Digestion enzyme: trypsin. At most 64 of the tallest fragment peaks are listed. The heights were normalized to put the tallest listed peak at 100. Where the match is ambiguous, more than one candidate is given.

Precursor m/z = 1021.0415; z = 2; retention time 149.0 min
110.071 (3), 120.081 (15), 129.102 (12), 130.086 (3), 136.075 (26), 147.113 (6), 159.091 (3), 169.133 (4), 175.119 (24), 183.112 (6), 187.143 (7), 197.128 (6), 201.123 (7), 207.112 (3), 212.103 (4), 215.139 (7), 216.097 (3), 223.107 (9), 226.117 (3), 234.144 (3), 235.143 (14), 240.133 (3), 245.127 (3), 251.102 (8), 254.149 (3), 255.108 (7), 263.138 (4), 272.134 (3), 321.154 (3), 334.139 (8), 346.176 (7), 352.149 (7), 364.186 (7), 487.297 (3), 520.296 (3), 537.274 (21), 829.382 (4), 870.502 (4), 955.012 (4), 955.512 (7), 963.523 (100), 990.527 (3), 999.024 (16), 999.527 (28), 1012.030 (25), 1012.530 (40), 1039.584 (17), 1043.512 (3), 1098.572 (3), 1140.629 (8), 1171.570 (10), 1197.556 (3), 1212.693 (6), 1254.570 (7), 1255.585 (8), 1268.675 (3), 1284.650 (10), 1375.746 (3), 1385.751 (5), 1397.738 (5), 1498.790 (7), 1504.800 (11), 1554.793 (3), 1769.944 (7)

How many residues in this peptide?
Length: 17 residues.

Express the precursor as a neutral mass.
Mass (neutral) 2040.068 Da, computed as (m/z − 1.00728) × 2.

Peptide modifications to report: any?
Modifications to report: none.

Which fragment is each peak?
136.075 imm. Y, 175.119 y1+, 187.143 int(LT-CO), 197.128 int(LT-H2O), 215.139 int(LT), 255.108 b2-NH3+, 272.134 b2+, 321.154 y2-NH3+, 537.274 y4+, 829.382 y6+, 870.502 b8+, 955.012 y16-NH3++, 955.512 y16-NH3++ isotope, 963.523 y16++, 1012.030 precursor-H2O++, 1012.530 precursor-NH3++, 1043.512 y8+, 1171.570 y9+, 1212.693 b11+, 1284.650 y10+, 1375.746 b12+, 1397.738 y11+, 1498.790 y12+, 1504.800 b13+, 1769.944 y15+

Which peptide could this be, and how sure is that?
DRTGLTLLQTIYEQAYR (prob. 0.99)